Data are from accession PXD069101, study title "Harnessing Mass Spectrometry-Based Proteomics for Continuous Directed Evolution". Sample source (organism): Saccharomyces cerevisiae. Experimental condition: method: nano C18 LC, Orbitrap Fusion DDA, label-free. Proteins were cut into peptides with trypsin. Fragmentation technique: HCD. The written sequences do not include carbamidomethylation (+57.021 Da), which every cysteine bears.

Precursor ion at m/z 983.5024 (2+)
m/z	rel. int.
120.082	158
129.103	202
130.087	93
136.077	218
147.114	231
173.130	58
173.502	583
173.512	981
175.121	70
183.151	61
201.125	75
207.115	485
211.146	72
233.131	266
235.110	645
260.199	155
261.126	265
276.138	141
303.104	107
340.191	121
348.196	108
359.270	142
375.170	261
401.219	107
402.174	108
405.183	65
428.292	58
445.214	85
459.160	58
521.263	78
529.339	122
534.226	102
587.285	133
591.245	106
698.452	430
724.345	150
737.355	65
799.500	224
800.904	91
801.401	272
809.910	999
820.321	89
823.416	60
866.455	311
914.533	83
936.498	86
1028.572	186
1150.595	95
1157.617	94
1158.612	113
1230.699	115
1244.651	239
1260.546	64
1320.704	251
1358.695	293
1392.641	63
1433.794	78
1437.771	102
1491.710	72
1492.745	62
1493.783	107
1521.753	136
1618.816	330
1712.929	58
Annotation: 147.114: y1+ +K; 260.199: y2+ +L; 359.270: y3+ +V; 698.452: y6+ +PLE; 799.500: y7+ +T; 914.533: y8+ +D; 1028.572: y9+ +N; 1157.617: y10+ +E; 1244.651: y11+ +S; 1358.695: y12+ +N; 1521.753: y13+ +Y; 1618.816: y14+ +P; 809.910: y14++; 866.455: y15++ +L; 235.110: b2+ +AY; 348.196: b3+ +L; 129.103: y1-H2O+; 130.087: y1-NH3+; 800.904: y14-H2O++; 801.401: y14-NH3++; 207.115: a2+; 183.151: LP-CO internal; 211.146: LP internal; 233.131: PY-CO internal; 261.126: PY internal; 340.191: PLE internal; 375.170: PYN internal; 591.245: PYNSE internal; 136.077: imm(Y); 1158.612: y10+ isotope
Best candidate: AYLPYNSENDTPLEVLK
Chance of being right: 99%
Calculated monoisotopic mass: 1964.9731 Da
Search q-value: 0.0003
Source protein: Sulfite reductase [NADPH] subunit beta (MET5, P47169)
Location: 569-585
Precursor neutral mass: 1964.990 Da
Termini: one end was not made by the enzyme
Order not fixed by the main ion series: A1-Y2, P12-E14